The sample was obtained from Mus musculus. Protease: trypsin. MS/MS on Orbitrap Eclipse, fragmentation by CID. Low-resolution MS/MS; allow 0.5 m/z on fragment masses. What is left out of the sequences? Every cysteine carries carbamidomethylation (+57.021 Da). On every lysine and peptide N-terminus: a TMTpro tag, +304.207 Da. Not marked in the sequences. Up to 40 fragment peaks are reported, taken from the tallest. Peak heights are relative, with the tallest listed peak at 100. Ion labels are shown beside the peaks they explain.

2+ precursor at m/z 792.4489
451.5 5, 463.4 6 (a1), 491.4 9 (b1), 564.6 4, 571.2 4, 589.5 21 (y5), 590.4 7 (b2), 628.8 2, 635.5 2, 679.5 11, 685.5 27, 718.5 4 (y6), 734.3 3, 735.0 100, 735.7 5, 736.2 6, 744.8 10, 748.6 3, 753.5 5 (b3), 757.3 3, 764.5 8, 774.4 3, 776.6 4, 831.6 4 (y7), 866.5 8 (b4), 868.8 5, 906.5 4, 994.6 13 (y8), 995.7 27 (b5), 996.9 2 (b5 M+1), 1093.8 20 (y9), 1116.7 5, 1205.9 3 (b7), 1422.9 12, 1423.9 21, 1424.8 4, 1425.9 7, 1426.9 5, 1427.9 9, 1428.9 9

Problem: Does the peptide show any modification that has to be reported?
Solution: No, none.

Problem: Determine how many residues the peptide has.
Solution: Length: 10 residues.

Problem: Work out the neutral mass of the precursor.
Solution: With 1.00728 as the proton mass, (m/z − 1.00728) × 2 = 1582.883 Da.

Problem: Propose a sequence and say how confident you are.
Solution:
1. WVYLEPIFGR - confident, 99%

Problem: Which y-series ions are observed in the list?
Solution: y5, y6, y7, y8 and y9.

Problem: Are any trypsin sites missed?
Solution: None.